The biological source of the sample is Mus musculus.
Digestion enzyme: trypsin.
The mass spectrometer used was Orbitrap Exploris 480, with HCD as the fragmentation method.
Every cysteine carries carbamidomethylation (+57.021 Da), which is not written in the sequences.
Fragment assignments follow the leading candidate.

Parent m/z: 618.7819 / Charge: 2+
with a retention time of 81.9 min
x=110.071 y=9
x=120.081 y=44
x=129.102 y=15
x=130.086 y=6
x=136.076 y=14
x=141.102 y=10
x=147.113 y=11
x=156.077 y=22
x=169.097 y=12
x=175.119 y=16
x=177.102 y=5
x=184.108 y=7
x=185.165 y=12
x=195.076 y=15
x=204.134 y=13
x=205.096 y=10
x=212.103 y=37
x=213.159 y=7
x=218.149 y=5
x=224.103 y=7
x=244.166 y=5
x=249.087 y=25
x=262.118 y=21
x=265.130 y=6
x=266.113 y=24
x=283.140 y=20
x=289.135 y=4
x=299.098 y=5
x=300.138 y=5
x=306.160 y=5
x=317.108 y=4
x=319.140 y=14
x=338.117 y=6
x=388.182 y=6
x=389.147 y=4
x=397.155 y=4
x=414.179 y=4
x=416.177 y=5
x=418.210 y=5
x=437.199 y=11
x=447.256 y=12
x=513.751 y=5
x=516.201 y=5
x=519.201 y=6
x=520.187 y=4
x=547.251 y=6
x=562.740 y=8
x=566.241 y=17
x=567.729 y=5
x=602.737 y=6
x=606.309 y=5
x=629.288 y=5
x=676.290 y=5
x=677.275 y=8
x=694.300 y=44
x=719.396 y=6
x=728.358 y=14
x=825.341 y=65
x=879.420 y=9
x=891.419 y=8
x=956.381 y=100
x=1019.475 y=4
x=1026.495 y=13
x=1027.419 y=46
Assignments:
y1: 156.077
y2: 319.140
y3: 418.210
y4: 547.251
b2: 205.096
a2: 177.102
imm. H: 110.071
imm. F: 120.081
imm. Y: 136.076
Possible peptides:
1. FGEENIEVYH (prob. 75%)
Precursor neutral mass: 1235.549 Da